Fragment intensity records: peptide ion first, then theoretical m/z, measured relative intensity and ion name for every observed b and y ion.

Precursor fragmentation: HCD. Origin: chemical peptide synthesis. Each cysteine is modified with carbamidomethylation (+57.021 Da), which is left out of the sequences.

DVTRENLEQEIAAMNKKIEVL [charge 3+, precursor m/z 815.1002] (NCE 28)
ion at 132.102, 8 y1
ion at 215.103, 8 b2
ion at 231.170, 23 y2
ion at 479.235, 23 b8^2
ion at 523.307, 15 y9^2
ion at 543.265, 38 b9^2
ion at 558.826, 15 y10^2
ion at 601.392, 8 y5
ion at 607.786, 100 b10^2
ion at 615.368, 23 y11^2
ion at 664.328, 31 b11^2
ion at 699.847, 23 b12^2
ion at 715.337, 15 b6
ion at 735.365, 15 b13^2
ion at 828.421, 38 b7
ion at 957.464, 62 b8
ion at 974.570, 15 y8
ion at 986.002, 23 b17^2
ion at 986.525, 31 y17^2
ion at 1042.544, 23 b18^2
ion at 1045.607, 23 y9
ion at 1085.522, 23 b9
ion at 1107.065, 31 b19^2
ion at 1116.645, 31 y10
ion at 1214.565, 62 b10

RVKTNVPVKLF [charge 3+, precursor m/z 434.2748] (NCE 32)
ion at 166.086, 96 y1
ion at 243.163, 6 b4^2
ion at 256.177, 36 b2
ion at 279.170, 27 y2
ion at 300.185, 19 b5^2
ion at 302.197, 48 y5^2
ion at 349.719, 28 b6^2
ion at 398.245, 36 b7^2
ion at 407.265, 73 y3
ion at 447.780, 22 b8^2
ion at 485.319, 24 b4
ion at 506.334, 18 y4
ion at 511.827, 24 b9^2
ion at 568.369, 16 b10^2
ion at 599.362, 87 b5
ion at 603.386, 100 y5
ion at 698.431, 54 b6
ion at 702.455, 4 y6
ion at 795.484, 7 b7
ion at 894.552, 39 b8

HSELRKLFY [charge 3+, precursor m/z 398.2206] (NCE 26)
ion at 182.081, 72 y1
ion at 225.098, 14 b2
ion at 312.167, 2 b5^2
ion at 329.150, 15 y2
ion at 354.141, 15 b3
ion at 376.214, 11 b6^2
ion at 420.261, 45 y6^2
ion at 432.756, 29 b7^2
ion at 467.225, 1 b4
ion at 484.782, 2 y7^2
ion at 506.290, 100 b8^2
ion at 528.298, 39 y8^2
ion at 751.421, 1 b6
ion at 864.505, 3 b7

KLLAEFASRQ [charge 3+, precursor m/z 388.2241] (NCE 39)
ion at 147.076, 18 y1
ion at 242.186, 6 b2
ion at 303.178, 9 y2
ion at 355.270, 14 b3
ion at 390.210, 86 y3
ion at 426.307, 22 b4
ion at 461.247, 100 y4
ion at 555.350, 18 b5
ion at 608.315, 22 y5
ion at 702.419, 3 b6
ion at 737.358, 1 y6

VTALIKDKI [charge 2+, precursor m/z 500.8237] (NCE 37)
ion at 132.102, 14 y1
ion at 201.123, 48 b2
ion at 252.163, 1 y4^2
ion at 260.197, 33 y2
ion at 272.160, 13 b3
ion at 308.705, 4 y5^2
ion at 365.247, 14 y6^2
ion at 375.224, 36 y3
ion at 385.245, 11 b4
ion at 400.766, 11 y7^2
ion at 451.289, 12 y8^2
ion at 498.329, 1 b5
ion at 503.319, 100 y4
ion at 616.403, 69 y5
ion at 729.487, 38 y6
ion at 741.451, 3 b7
ion at 800.524, 48 y7
ion at 869.545, 2 b8
ion at 901.572, 27 y8

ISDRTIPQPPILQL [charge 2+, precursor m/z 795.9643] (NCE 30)
ion at 132.102, 6 y1
ion at 201.123, 2 b2
ion at 260.160, 14 y2
ion at 373.245, 10 y3
ion at 456.251, 9 b8^2
ion at 472.251, 1 b4
ion at 504.777, 18 b9^2
ion at 553.304, 16 b10^2
ion at 573.299, 5 b5
ion at 583.381, 11 y5
ion at 609.846, 9 b11^2
ion at 666.388, 6 b12^2
ion at 680.434, 81 y6
ion at 686.383, 36 b6
ion at 730.417, 5 b13^2
ion at 783.436, 3 b7
ion at 905.545, 11 y8
ion at 911.495, 100 b8
ion at 1008.547, 4 b9
ion at 1105.600, 1 b10
ion at 1218.684, 24 b11
ion at 1331.768, 21 b12

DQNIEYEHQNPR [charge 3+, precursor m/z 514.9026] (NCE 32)
ion at 175.119, 6 y1
ion at 244.093, 73 b2
ion at 272.172, 35 y2
ion at 326.170, 55 y5^2
ion at 358.136, 20 b3
ion at 386.215, 34 y3
ion at 390.691, 24 y6^2
ion at 471.220, 5 b4
ion at 472.223, 100 y7^2
ion at 514.273, 68 y4
ion at 536.744, 97 y8^2
ion at 593.286, 56 y9^2
ion at 650.307, 67 y10^2
ion at 651.332, 69 y5
ion at 780.375, 37 y6
ion at 943.438, 44 y7
ion at 1072.481, 45 y8

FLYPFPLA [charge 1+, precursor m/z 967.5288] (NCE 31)
ion at 203.139, 6 y2
ion at 261.160, 22 b2
ion at 300.192, 100 y3
ion at 424.223, 5 b3
ion at 447.260, 11 y4
ion at 521.276, 5 b4
ion at 544.313, 11 y5
ion at 707.376, 4 y6

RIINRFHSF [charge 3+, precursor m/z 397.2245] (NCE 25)
ion at 166.086, 24 y1
ion at 253.118, 23 y2
ion at 270.192, 2 b2
ion at 327.214, 10 b5^2
ion at 383.277, 2 b3
ion at 390.177, 1 y3
ion at 400.748, 9 b6^2
ion at 469.278, 100 b7^2
ion at 512.794, 30 b8^2
ion at 800.489, 1 b6

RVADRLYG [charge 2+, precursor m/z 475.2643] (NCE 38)
ion at 239.103, 46 y2
ion at 256.177, 12 b2
ion at 299.675, 80 b5^2
ion at 327.214, 24 b3
ion at 356.217, 9 b6^2
ion at 437.748, 8 b7^2
ion at 442.241, 100 b4
ion at 508.288, 69 y4
ion at 623.315, 10 y5
ion at 793.420, 77 y7

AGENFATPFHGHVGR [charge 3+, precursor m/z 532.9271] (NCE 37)
ion at 129.066, 25 b2
ion at 175.119, 11 y1
ion at 232.140, 13 y2
ion at 234.638, 1 y4^2
ion at 258.108, 11 b3
ion at 263.148, 2 y5^2
ion at 331.209, 12 y3
ion at 331.678, 67 y6^2
ion at 372.151, 6 b4
ion at 405.212, 24 y7^2
ion at 453.738, 100 y8^2
ion at 468.268, 16 y4
ion at 504.262, 37 y9^2
ion at 519.220, 6 b5
ion at 525.289, 81 y5
ion at 539.781, 12 y10^2
ion at 613.315, 8 y11^2
ion at 662.348, 59 y6
ion at 670.336, 3 y12^2
ion at 809.417, 26 y7
ion at 906.469, 81 y8
ion at 1007.517, 14 y9
ion at 1078.554, 12 y10

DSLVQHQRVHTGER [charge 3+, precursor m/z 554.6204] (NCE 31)
ion at 175.119, 7 y1
ion at 203.066, 11 b2
ion at 300.148, 2 y5^2
ion at 316.150, 20 b3
ion at 361.183, 2 y3
ion at 415.219, 7 b4
ion at 427.733, 8 y7^2
ion at 462.231, 6 y4
ion at 482.752, 8 b8^2
ion at 491.762, 21 y8^2
ion at 532.286, 2 b9^2
ion at 543.277, 8 b5
ion at 560.292, 55 y9^2
ion at 599.290, 6 y5
ion at 600.815, 3 b10^2
ion at 624.321, 100 y10^2
ion at 673.855, 83 y11^2
ion at 679.850, 2 b12^2
ion at 680.336, 3 b6
ion at 698.358, 3 y6
ion at 730.397, 28 y12^2
ion at 744.371, 3 b13^2
ion at 773.914, 2 y13^2
ion at 808.395, 2 b7

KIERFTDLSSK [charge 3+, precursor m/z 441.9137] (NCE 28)
ion at 147.113, 11 y1
ion at 234.145, 10 y2
ion at 321.177, 6 y3
ion at 434.261, 14 y4
ion at 445.740, 9 b7^2
ion at 477.256, 5 y8^2
ion at 502.282, 2 b8^2
ion at 541.777, 42 y9^2
ion at 545.798, 5 b9^2
ion at 549.288, 4 y5
ion at 589.314, 9 b10^2
ion at 598.320, 100 y10^2
ion at 650.336, 2 y6
ion at 797.404, 2 y7
ion at 890.473, 2 b7
ion at 1003.557, 1 b8